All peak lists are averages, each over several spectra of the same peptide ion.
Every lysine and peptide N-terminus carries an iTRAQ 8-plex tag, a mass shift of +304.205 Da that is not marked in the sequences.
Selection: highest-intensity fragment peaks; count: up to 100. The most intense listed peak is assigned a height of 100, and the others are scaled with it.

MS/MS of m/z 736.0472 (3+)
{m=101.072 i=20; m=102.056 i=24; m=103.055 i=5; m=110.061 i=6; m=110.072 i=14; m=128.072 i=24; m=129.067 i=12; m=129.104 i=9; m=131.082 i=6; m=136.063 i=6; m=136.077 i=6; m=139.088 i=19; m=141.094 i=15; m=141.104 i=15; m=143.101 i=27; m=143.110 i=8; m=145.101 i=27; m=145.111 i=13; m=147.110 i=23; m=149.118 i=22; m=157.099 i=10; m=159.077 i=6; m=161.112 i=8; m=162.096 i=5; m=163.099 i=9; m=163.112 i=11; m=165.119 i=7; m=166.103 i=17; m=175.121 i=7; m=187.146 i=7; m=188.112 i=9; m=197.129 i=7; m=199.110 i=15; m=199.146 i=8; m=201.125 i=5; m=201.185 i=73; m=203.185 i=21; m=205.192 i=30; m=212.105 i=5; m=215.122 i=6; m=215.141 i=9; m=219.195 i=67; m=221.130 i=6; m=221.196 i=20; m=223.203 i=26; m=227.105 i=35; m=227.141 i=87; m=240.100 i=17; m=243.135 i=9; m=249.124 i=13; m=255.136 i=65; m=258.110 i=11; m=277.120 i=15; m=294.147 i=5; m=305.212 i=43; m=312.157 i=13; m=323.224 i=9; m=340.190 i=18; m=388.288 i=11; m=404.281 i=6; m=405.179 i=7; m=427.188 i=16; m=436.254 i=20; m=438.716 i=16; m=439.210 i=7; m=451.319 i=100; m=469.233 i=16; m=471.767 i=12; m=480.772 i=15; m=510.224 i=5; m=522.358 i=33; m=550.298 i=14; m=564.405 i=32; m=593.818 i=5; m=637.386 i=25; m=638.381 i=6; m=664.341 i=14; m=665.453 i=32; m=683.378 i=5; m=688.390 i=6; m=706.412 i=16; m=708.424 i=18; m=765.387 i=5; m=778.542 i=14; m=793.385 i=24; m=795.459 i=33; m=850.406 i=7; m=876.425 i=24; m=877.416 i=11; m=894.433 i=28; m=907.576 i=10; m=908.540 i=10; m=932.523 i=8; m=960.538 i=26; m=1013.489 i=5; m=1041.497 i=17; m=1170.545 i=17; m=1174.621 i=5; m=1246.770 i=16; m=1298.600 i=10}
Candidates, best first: {"MNNETFEQLSADAK": 0.99}
Chemical formula: C80[13C]14H152N24[15N]2O32S; Monoisotopic mass: 2205.1197 Da; Intensity explained: 29%; Order not shown by the fragments: none
Ions assigned:
451.319  y1
305.212  tag ion
795.459  y5
522.358  y2
894.433  b5
637.386  y3
102.056  immonium E
793.385  b4
876.425  b5-H2O
101.072  immonium Q
436.254  b1
708.424  y4
1041.497  b6
1170.545  b7
664.341  b3
550.298  b2
877.416  b5-H2O+i
258.110  int ADA
908.540  y6
1298.600  b8
405.179  int FEQ
638.381  y3+i
765.387  a4

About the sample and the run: The origin of the sample is Escherichia coli. The experiment used HCD for fragmentation.